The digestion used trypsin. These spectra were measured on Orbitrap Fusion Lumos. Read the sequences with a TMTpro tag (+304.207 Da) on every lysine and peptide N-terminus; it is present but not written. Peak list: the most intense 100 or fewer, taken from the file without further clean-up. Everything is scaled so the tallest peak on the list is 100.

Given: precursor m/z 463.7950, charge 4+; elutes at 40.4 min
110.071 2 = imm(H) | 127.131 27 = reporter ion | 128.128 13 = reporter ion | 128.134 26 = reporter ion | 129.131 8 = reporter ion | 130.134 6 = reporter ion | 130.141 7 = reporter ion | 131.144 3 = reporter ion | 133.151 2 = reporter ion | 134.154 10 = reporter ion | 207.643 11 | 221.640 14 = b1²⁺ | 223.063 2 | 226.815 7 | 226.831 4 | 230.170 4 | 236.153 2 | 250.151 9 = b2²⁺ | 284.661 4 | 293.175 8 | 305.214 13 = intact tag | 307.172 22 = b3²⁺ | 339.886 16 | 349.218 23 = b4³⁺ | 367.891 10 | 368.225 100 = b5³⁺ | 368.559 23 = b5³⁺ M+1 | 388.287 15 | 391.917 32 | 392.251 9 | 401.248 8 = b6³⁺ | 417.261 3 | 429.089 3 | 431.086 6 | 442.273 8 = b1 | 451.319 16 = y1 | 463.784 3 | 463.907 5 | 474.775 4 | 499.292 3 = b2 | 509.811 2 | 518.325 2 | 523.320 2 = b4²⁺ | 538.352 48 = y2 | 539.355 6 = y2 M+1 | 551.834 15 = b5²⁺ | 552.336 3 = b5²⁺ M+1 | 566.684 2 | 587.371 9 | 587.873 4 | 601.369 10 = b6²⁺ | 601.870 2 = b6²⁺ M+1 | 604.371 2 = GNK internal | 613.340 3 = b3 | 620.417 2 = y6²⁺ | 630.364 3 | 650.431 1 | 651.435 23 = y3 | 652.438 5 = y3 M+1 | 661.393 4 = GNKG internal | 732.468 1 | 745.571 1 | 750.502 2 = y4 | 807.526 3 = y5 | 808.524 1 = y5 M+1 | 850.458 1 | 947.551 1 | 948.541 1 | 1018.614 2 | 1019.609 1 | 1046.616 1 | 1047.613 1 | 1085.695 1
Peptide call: HGNKGVISK, 0.99
Chemical formula: C64[13C]21H145N17[15N]6O21 | Theoretical neutral mass: 1851.1512 Da | Error: -0.2 ppm | Intensity explained: 72% | Cleavages seen: 8 of 8 | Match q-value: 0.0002 | Observed mass: 1851.151 Da